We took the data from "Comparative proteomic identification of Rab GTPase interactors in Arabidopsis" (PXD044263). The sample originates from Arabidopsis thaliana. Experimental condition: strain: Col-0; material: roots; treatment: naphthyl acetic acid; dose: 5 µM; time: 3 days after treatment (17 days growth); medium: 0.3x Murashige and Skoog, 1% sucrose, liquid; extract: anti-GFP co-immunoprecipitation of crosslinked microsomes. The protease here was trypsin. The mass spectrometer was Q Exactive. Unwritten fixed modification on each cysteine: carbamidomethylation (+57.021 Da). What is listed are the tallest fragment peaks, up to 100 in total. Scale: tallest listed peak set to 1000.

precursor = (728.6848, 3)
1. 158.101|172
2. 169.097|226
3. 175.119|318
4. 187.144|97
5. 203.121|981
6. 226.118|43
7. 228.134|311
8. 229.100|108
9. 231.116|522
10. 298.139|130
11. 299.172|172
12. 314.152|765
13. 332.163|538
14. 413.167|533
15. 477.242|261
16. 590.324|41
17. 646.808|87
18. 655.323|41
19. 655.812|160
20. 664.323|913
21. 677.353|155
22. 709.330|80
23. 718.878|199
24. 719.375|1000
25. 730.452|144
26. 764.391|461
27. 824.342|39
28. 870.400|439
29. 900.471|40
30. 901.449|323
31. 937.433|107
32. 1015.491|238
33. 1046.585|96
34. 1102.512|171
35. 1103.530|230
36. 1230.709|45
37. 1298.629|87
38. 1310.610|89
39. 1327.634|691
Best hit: MVTLPAEDPQSNHSSISSQR (very high, 99%)
PTMs: none
Elemental formula: C89H146N28O34S
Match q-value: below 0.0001
Peak labels:
169.10: int(PA)
175.12: y1
203.12: a2
226.12: int(PQ)
231.12: b2
298.14: int(PAE)
314.15: b3-H2O
332.16: b3
413.17: int(PAED)
477.24: y4
590.32: y5
655.32: y12-H2O++
655.81: y12-NH3++
664.32: y12++
677.35: y6
764.39: y7
870.40: y16++
901.45: y8
1015.49: y9
1102.51: y10
1310.61: y12-NH3
1327.63: y12